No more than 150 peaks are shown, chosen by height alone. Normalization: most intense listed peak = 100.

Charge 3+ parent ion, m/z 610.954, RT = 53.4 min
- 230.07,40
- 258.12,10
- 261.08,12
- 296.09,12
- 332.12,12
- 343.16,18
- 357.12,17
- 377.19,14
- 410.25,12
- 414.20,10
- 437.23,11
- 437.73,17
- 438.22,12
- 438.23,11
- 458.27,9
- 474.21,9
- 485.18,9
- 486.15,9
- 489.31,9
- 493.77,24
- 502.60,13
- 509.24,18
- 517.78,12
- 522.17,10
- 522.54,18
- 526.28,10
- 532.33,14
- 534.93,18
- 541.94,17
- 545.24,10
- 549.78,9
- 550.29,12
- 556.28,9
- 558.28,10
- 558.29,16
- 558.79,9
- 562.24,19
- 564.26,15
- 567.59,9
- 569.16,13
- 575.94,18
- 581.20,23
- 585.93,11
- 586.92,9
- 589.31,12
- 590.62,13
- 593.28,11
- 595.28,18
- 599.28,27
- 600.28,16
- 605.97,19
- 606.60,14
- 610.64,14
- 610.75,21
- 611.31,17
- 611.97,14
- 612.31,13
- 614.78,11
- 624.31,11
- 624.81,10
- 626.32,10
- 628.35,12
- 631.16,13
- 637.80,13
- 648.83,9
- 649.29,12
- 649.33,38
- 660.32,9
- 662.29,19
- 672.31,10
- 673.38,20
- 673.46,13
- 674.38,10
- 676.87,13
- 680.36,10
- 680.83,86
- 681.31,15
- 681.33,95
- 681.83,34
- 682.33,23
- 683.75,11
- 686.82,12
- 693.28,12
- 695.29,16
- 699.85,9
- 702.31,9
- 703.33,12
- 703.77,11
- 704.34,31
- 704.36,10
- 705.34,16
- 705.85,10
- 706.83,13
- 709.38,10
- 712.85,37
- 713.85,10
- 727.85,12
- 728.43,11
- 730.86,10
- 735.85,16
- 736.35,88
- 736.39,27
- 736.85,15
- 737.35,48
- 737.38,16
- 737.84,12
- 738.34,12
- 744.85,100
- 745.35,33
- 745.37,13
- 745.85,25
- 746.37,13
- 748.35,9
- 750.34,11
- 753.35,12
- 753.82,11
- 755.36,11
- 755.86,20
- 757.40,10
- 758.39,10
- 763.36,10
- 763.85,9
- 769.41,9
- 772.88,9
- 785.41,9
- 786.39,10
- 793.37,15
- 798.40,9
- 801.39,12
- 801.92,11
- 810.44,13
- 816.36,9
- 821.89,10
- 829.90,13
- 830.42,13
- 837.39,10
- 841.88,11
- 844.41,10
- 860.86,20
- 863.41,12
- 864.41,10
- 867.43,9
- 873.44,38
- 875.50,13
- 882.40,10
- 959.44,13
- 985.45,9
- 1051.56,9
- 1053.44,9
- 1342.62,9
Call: DGGLQNMELHGM(ox)IMLR, good
Monoisotopic mass: 1829.8586 Da; Bond coverage: 9 of 15; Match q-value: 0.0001; Species: Homo sapiens; Order not fixed by the main ion series: D1-G2, N6-M7, G11-M12, I13-R16
Fragment ions:
230.07,b(3)
343.16,b(4)
437.23,y(7)²⁺
493.77,y(8)²⁺
532.33,y(4)
549.78,y(9)-NH3²⁺
558.29,y(9)²⁺
558.79,y(9)²⁺ M+1
648.83,y(11)-CH4SO²⁺
672.31,y(11)-NH3²⁺
680.83,y(11)²⁺
681.33,y(11)²⁺ M+1
681.83,y(11)²⁺ M+2
682.33,y(11)²⁺ M+3
712.85,y(12)-CH4SO²⁺
735.85,y(12)-H2O²⁺
736.35,y(12)-NH3²⁺
736.39,y(6)
736.85,y(12)-NH3²⁺ M+1
744.85,y(12)²⁺
745.35,y(12)²⁺ M+1
745.85,y(12)²⁺ M+2
801.39,y(13)²⁺
829.90,y(14)²⁺
873.44,y(7)
1051.56,y(9)-CH4SO
1342.62,y(11)-H2O

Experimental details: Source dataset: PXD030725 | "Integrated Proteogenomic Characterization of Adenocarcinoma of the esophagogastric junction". Sample source (organism): Homo sapiens. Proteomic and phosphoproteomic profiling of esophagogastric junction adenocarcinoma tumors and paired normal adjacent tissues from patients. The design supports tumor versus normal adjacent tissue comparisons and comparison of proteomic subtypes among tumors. The sample: material: esophagogastric junction tissue. Proteolysis: trypsin. The spectra were recorded on autoflex.